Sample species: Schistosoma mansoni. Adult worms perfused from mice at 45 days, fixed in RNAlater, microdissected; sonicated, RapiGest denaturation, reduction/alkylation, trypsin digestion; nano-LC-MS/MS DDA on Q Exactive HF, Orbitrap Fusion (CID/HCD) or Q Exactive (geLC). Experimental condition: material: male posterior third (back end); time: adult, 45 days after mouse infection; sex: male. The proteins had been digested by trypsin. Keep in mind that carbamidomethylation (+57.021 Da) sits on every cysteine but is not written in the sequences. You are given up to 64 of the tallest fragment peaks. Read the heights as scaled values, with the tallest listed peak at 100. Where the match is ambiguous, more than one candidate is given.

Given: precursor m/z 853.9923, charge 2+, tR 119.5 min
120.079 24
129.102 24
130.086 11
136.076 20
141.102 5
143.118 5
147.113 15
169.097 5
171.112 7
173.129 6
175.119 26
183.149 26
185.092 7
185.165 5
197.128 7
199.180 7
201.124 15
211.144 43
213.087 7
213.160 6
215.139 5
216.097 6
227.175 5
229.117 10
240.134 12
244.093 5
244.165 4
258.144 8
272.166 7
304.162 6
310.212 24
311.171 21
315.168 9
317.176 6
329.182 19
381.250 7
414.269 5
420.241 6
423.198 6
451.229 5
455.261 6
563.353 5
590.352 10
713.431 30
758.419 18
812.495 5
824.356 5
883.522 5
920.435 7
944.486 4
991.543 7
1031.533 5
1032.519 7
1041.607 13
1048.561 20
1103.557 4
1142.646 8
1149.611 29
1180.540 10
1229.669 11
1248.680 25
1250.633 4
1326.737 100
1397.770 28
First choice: PLVAPSTGTAVPGGLTLR, 0.99
PTMs: none
Formula: C76H131N21O23
Explained intensity: 51%
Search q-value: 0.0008
Protein: Arginase (Q6WVP6)
Protein positions: 268-285
Protein's organism: Schistosoma mansoni
Neutral mass: 1705.970 Da
Cleavage: one end was not made by the enzyme
Order not shown by the fragments: P1-L2, G8-T9, P12-L17
Fragment annotation: y1 at 175.119 | y7 at 713.431 | y8 at 812.495 | y9 at 883.522 | y11 at 1041.607 | y12 at 1142.646 | y13 at 1229.669 | y14 at 1326.737 | y15 at 1397.770 | b2 at 211.144 | b3 at 310.212 | b4 at 381.250 | a2 at 183.149 | int AP-28 at 141.102 | int VA-28 at 143.118 | int AP at 169.097 | int VA at 171.112 | int PS at 185.092 | int LV-28 at 185.165 | int VP at 197.128 | int LV at 213.160 | int LT at 215.139 | int VPGG at 311.171 | int GTAV at 329.182